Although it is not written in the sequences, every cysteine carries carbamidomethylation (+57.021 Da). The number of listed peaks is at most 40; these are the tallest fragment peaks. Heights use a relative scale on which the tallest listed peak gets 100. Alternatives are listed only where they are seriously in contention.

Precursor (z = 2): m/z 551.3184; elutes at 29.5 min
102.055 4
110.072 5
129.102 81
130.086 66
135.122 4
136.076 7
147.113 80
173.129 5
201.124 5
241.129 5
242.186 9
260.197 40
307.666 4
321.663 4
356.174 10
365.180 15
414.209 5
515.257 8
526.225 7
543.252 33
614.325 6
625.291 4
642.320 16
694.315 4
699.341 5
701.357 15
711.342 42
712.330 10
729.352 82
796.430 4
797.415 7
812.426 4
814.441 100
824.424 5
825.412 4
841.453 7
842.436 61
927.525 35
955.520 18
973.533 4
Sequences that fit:
#1 REQEVSILK (confidence 0.99)
Chemical formula: C47H84N14O16; Theoretical neutral mass: 1100.6190 Da; Neutral mass: 1100.622 Da; Order not fixed by the main ion series: R1-Q3
Peak labels:
102.055 4 imm(E)
110.072 5 ?
129.102 81 y1-H2O
130.086 66 y1-NH3
135.122 4 ?
136.076 7 ?
147.113 80 y1
173.129 5 internal SI-CO
201.124 5 internal SI
241.129 5 ?
242.186 9 y2-H2O
260.197 40 y2
307.666 4 ?
321.663 4 b5^2+
356.174 10 b6-H2O^2+
365.180 15 b6^2+
414.209 5 b3
515.257 8 a4
526.225 7 b4-NH3
543.252 33 b4
614.325 6 a5
625.291 4 b5-NH3
642.320 16 b5
694.315 4 ?
699.341 5 ?
701.357 15 a6
711.342 42 b6-H2O
712.330 10 b6-NH3
729.352 82 b6
796.430 4 ?
797.415 7 ?
812.426 4 ?
814.441 100 a7
824.424 5 b7-H2O
825.412 4 b7-NH3
841.453 7 ?
842.436 61 b7
927.525 35 a8
955.520 18 b8
973.533 4 ?

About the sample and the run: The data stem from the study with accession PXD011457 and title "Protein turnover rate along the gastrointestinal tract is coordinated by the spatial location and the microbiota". Sample from Mus musculus. The sample: fraction: SAX fraction pH 11. Proteolysis was carried out with trypsin. The peptide ions were fragmented by HCD.